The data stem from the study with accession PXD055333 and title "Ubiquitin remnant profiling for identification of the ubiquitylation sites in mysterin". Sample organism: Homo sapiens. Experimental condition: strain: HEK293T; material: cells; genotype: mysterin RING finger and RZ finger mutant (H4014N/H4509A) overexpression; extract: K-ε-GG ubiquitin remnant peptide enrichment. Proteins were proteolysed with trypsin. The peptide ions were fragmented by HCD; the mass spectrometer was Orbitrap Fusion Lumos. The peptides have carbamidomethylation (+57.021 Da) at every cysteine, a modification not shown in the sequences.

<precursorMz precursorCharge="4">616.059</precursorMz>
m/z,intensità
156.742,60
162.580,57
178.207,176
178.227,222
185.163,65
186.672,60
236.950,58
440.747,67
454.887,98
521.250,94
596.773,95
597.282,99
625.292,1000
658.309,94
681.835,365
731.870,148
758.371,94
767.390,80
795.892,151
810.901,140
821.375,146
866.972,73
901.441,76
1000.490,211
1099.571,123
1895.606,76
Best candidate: LGTEK(gg)EVEVIGGADKYHSVCR
Est. probability: 0.90
Modifications: a diglycine remnant of ubiquitin on K5 | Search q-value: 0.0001 | Protein's organism: Homo sapiens
Explained peaks:
454.887: y12+++
521.250: y4+
596.773: y10++
625.292: y11++
658.309: y5+
681.835: y12++
795.892: y14++
821.375: y6+
901.441: y16-NH3++
1000.490: b8+
1099.571: b9+